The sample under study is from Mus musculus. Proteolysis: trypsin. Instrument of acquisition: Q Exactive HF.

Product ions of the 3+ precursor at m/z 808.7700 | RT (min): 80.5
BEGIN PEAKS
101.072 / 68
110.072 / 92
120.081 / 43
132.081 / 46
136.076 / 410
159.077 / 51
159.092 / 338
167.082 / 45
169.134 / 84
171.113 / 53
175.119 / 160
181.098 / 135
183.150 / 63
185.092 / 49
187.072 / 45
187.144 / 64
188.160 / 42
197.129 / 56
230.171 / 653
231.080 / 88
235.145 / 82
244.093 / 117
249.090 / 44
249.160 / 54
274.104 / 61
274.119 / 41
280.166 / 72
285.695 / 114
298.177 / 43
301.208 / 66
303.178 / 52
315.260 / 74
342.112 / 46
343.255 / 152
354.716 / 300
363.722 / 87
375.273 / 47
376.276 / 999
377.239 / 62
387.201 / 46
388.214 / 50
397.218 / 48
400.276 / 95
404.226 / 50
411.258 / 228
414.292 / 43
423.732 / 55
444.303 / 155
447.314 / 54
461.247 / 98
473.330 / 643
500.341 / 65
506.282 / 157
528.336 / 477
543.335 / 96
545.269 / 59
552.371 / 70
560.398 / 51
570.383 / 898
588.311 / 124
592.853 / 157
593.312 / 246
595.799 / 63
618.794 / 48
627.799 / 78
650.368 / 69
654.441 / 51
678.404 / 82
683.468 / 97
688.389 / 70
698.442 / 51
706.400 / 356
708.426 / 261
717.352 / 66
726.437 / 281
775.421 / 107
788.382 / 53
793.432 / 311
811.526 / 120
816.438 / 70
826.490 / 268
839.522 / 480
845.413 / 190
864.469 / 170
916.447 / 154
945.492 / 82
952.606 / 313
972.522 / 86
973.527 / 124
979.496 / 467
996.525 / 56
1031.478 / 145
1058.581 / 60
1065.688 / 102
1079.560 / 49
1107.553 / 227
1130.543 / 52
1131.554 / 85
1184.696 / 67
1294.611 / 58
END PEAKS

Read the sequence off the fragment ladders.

Precursor m/z 808.7700, charge 3+, neutral mass 2423.288 Da.

Here is the y series, read from the C-terminus and starting from water plus a proton (19.018):
y1 376.276: +357.258 = K(+229.16)
y2 473.330: +97.054 = P
y3 570.383: +97.053 = P
y4 683.468: +113.085 = L/I
MH+ - last y ion: 1740.83 = an open gap

From the N-terminus, the b series, with one proton (1.007) as its origin:
b1 377.239: +376.232 = F with the terminal +229.16
b2 506.282: +129.043 = E
b3 593.312: +87.030 = S
b4 706.400: +113.088 = L/I
b5 793.432: +87.032 = S
b6 864.469: +71.037 = A
b7 979.496: +115.027 = D
b8 1107.553: +128.057 = Q

Across the two ladders, b 1107.553 to the complement of y 683.468: 634.28 = an open gap

Sequence with mass gaps: [TMT6plex]-FESLSADQ[634.28 Da]LPPK[TMT6plex]. I and L are not distinguished.

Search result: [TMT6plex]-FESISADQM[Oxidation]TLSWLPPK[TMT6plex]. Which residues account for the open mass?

The gap of 634.28 is M[Oxidation]TLSW, calculated 634.278.
Its calculated mass is 2423.281 Da, and the precursor gives 2423.288.

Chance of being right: 99%
Fragment ions:
y1	376.276
y3	570.383
tag ion	230.171
y2	473.330
b7	979.496
b4	706.400
immonium W	159.092
b5	793.432
b3	593.312
b8	1107.553
b6	864.469
b2	506.282
y3++	285.695
b5-H2O	775.421
y4	683.468
a4	678.404
y3-H2O	552.371
b4-H2O	688.389
y12++	816.438
y9-H2O++	650.368
immonium Q	101.072
b1	377.239
SAD internal	274.104
a8	1079.560
LSW internal	387.201
immonium F	120.081
Probably co-isolated: [TMT6plex]-IGQPTLLLYVDAGAETM[Oxidation]TQR [z=3] - y1 175.119, y2 303.178, b2 400.276, y3 404.226, b3 528.336, b5 726.437, b6 839.522, b7 952.606, b8 1065.688